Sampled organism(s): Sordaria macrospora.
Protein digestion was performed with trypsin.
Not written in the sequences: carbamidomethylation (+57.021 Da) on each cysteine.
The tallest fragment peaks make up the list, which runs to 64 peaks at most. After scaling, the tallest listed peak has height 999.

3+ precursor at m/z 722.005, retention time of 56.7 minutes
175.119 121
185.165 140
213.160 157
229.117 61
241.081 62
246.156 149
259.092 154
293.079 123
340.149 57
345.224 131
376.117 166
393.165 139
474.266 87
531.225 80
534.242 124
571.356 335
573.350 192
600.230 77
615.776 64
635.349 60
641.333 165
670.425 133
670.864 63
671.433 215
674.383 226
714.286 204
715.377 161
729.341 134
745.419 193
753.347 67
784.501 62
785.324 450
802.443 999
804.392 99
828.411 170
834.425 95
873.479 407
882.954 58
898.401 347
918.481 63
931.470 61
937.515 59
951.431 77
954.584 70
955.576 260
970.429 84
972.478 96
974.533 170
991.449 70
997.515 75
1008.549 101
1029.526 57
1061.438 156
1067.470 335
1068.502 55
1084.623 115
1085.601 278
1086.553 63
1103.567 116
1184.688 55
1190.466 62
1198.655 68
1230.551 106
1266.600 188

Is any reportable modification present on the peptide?
Yes, modified as follows: oxidation on M2 and dioxidation on M9.

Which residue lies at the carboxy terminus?
R (arginine).

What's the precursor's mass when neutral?
Take the m/z, subtract 1.00728, multiply what remains by 3, and you get 2162.993 Da.

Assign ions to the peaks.
- 175.119: y1 +R
- 345.224: y3 +GL
- 474.266: y4 +E
- 674.383: y6 +TV
- 745.419: y7 +A
- 802.443: y8 +G
- 873.479: y9 +A
- 974.533: y10 +T
- 1103.567: y11 +E
- 1266.600: y12 +M[Dioxidation]
- 714.286: b6
- 785.324: b7 +A
- 393.165: b7++
- 898.401: b8 +L
- 1061.438: b9 +M[Dioxidation]
- 531.225: b9++
- 229.117: internal-VE
- 293.079: internal-M[Dioxidation]E

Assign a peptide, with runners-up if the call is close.
HM[Oxidation]DSINALM[Dioxidation]ETAGATVEGLR
Confidence: probable

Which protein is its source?
Vacuolar protein sorting-associated protein (SMACR_09548, A0A8S8ZY54), residues 620 to 639.

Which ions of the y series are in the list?
y1, y3, y4, y6, y7, y8, y9, y10, y11 and y12.